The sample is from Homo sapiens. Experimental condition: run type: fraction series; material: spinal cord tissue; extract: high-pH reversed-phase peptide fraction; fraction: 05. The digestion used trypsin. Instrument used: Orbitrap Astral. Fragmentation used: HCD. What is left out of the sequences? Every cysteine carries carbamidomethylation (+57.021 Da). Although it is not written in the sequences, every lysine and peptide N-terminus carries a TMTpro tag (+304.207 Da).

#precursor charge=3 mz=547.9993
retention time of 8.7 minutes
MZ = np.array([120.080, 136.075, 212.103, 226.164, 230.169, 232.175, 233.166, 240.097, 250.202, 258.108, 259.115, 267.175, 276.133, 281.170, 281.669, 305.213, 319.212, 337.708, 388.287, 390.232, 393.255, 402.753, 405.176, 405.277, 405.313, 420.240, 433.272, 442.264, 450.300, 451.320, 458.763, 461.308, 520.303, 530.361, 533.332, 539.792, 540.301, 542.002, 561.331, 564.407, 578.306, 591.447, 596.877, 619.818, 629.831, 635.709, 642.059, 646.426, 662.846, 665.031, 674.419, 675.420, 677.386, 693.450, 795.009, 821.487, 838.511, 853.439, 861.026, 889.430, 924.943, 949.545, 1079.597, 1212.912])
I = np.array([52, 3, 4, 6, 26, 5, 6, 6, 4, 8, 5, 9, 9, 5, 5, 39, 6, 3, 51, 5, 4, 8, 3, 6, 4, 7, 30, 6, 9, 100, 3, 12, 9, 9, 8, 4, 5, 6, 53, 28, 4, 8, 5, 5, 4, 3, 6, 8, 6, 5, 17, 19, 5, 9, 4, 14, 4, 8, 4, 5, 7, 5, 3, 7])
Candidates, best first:
1) QQLFQELK (99%)
Error: +0.8 ppm
Explained intensity: 55%
Bond coverage: 7 of 7
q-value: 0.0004
Source protein: Chaperone Ric-8A (RIC8A, Q9NPQ8)
Location: 180-187
Taxon: Homo sapiens
Observed mass: 1640.976 Da
Assignments: imm. F (120.08) | y(1)(2+) (226.16) | QE-H2O internal (240.10) | QE internal (258.11) | FQ internal (276.13) | tag ion (305.21) | FQE internal (405.18) | a(1) (405.28) | b(1) (433.27) | y(1) (451.32) | a(2) (533.33) | prec-H2O(3+) (542.00) | b(2) (561.33) | y(2) (564.41) | a(3) (646.43) | b(3) (674.42) | y(3) (693.45) | b(4) (821.49) | b(5) (949.55)